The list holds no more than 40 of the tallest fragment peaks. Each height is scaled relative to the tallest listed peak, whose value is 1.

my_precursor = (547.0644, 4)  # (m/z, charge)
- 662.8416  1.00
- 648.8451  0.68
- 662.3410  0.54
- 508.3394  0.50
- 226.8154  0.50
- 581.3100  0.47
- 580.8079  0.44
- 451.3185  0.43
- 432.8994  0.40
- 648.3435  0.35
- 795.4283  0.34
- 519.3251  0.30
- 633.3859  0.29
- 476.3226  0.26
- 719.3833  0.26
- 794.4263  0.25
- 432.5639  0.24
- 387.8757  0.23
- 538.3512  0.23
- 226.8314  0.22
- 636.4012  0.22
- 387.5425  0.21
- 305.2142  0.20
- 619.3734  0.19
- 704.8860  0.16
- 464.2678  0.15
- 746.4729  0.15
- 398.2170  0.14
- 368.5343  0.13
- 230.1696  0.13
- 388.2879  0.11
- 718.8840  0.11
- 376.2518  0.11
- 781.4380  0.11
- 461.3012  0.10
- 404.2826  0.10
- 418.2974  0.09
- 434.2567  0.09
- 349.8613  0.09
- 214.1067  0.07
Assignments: 662.3410 b9(2+), 508.3394 y2, 581.3100 b8(2+) 13C, 580.8079 b8(2+), 451.3185 y1, 387.8757 b8(3+) 13C, 636.4012 y3, 387.5425 b8(3+), 305.2142 whole tag, 619.3734 y3-NH3, 368.5343 b7(3+), 718.8840 b10(2+), 434.2567 b1
Candidates, best first: {"[TMTpro]-ERFATHGGYLLQGK[TMTpro]": "99%"}
Modifications: a TMTpro tag on the N-terminus and a TMTpro tag on K14; Chemical formula: C87[13C]14H159N23[15N]4O26; Calculated monoisotopic mass: 2184.2301 Da; Precursor mass error: -0.7 ppm; Explained intensity: 36%; Bonds covered: 8 of 13; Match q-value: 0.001

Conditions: Enzyme used for proteolysis: trypsin. Mass spectrometer used: Orbitrap Fusion Lumos.